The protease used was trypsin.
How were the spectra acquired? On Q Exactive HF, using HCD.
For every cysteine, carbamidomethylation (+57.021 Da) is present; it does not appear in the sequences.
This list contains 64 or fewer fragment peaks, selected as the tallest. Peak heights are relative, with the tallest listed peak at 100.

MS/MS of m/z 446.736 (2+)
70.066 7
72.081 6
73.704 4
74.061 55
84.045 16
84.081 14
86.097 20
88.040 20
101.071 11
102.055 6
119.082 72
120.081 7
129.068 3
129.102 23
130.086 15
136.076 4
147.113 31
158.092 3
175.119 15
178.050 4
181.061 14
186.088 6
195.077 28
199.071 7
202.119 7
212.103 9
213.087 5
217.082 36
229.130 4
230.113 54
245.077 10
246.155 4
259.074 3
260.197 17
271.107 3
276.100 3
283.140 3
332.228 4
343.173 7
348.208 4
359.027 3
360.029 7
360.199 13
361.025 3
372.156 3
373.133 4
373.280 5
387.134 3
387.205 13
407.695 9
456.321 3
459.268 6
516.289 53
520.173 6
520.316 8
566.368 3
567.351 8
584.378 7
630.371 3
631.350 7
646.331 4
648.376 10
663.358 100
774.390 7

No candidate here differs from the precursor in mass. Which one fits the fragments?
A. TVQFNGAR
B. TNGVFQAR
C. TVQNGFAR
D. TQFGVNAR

Choose D, TQFGVNAR.

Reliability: 99%
Fragment annotation:
mz,ion
663.358,y6
74.061,a1
230.113,b2
516.289,y5
84.045,Imm-Q-NH3
175.119,y1
360.199,y3
101.071,Imm-Q
212.103,b2-H2O
343.173,y3-NH3
120.081,Imm-F
774.390,y7-NH3
202.119,a2
186.088,int NA
72.081,Imm-V
459.268,y4
213.087,b2-NH3
246.155,y2
646.331,y6-NH3
229.130,y2-NH3
158.092,y1-NH3
Further peaks fit a co-eluting peptide: DEQM[Oxidation]ILK [z=2] - y1 147.113, b2 245.077, y2 260.197, b3 373.133, y3 373.280, b4 520.173, y4 520.316, y5 648.376